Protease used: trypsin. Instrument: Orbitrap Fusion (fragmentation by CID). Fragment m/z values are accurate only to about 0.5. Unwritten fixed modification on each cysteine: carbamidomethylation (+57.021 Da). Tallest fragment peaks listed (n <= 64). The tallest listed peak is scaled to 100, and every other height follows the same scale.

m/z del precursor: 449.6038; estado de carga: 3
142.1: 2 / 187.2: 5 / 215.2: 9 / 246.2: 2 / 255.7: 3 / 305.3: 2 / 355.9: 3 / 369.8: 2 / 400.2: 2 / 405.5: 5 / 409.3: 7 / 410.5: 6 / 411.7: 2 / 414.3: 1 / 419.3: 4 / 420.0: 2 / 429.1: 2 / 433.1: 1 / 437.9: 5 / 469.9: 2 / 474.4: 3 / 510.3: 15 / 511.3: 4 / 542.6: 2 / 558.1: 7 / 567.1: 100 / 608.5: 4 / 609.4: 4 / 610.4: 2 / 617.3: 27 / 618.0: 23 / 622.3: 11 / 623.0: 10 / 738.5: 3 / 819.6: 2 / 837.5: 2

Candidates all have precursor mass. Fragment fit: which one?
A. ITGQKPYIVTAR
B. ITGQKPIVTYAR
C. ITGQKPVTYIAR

B

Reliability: high
Annotated peaks: {"187.2": "a2", "215.2": "b2", "246.2": "y2", "369.8": "b7 2+", "400.2": "b4", "409.3": "y3", "419.3": "b8 2+", "474.4": "y8 2+", "510.3": "y4", "567.1": "y10 2+", "609.4": "y5", "610.4": "y5 M+1", "617.3": "y11 2+", "738.5": "b7"}